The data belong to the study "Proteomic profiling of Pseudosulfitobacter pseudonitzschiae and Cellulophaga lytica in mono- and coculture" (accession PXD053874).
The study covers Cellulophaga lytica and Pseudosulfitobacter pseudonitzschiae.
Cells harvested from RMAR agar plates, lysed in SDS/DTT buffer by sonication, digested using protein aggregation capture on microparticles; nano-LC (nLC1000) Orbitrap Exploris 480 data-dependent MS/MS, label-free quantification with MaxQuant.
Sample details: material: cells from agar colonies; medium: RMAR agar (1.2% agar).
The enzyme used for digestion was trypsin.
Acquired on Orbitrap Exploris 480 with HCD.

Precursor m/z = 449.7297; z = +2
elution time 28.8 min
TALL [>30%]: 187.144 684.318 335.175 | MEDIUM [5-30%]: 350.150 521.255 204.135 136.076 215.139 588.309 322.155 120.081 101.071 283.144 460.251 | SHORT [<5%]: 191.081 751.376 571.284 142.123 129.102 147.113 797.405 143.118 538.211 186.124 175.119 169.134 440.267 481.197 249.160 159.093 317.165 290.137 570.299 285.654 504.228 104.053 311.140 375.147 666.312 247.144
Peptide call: TIYWMGK (prob. 99%)
Chemical formula: C43H63N9O10S; Intensity explained: 80%; Bond coverage: 6 of 6; From protein: Uncharacterized protein (Celly_1348, F0RHD4); Location: 216-222; Measured neutral mass: 897.445 Da; Residues whose order the peaks leave open: none
Explained peaks: y1 = 147.11, y2 = 204.14, y3 = 335.18, y4 = 521.26, y5 = 684.32, y6 = 797.41, b2 = 215.14, y1-H2O = 129.10, y2-H2O = 186.12, y3-H2O = 317.17, y4-NH3 = 504.23, a2 = 187.14, internal-YW-CO = 322.16, internal-YW = 350.15, internal-WMG = 375.15, internal-YWMG = 538.21, imm. M = 104.05, imm. Y = 136.08, imm. W = 159.09